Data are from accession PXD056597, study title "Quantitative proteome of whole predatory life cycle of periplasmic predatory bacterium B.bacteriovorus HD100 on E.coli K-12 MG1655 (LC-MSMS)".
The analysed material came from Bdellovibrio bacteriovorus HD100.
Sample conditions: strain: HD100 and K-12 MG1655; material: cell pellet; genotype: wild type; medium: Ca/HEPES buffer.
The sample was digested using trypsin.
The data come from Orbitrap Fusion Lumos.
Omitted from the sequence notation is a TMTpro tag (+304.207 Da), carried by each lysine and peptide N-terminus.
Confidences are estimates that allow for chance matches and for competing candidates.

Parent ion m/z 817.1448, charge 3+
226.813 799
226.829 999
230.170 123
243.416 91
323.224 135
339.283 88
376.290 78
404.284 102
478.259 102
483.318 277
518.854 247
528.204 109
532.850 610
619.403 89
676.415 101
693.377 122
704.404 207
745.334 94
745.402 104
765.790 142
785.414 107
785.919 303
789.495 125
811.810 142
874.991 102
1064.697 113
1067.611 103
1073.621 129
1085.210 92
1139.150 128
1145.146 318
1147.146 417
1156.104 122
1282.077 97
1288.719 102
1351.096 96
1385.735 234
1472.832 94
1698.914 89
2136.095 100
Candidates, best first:
- VKEVPAGSLKEENH 0.90
PTMs: only the fixed ones
Formula: C90[13C]21H184N22[15N]6O32
Intensity explained: 22%
Bonds covered: 4 of 13
Assignments: y4 (528.20), y10 (1385.74), y10++ (693.38), b1 (404.28), b3++ (483.32), b4 (1064.70), b4++ (532.85), a1 (376.29)